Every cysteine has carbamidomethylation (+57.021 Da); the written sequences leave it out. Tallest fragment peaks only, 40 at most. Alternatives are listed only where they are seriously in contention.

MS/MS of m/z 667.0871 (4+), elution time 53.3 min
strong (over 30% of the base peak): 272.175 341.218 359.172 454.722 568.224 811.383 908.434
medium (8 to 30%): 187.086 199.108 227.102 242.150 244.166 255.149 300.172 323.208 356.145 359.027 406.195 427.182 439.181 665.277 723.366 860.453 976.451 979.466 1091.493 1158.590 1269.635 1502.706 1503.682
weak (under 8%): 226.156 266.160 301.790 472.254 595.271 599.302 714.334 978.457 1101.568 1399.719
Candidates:
1. TAWLQGGLAHKPAPEEAPPDEEPPK - 90%
Modified residues: none
Chemical formula: C120H181N31O38
Calculated monoisotopic mass: 2664.3184 Da
Share of listed intensity explained: 83%
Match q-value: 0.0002
Species: Mus musculus
Order taken from the database: T1-W3, Q5-K11, P12-E16, P24-K25
Peaks accounted for: 244.166 y2 | 341.218 y3 | 599.302 y5 | 714.334 y6 | 811.383 y7 | 406.195 y7++ | 908.434 y8 | 454.722 y8++ | 979.466 y9 | 1502.706 y14 | 359.172 b3 | 472.254 b4 | 226.156 y2-H2O | 323.208 y3-H2O | 1091.493 y10-NH3 | 199.108 PE-CO internal | 227.102 PE internal | 242.150 LQ internal | 266.160 HK internal | 272.175 WL-CO internal | 300.172 WL internal | 356.145 PEE internal | 427.182 APEE internal | 439.181 PPDE internal | 568.224 PPDEE internal | 595.271 PAPEEA internal | 665.277 PPDEEP internal

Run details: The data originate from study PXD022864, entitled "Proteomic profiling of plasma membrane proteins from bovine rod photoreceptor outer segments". Species listed for the study: Bos taurus and Mus musculus. Experimental condition: material: retina serial section; section number: 2. The proteins had been digested by trypsin. Instrument and fragmentation method: Q Exactive HF, HCD.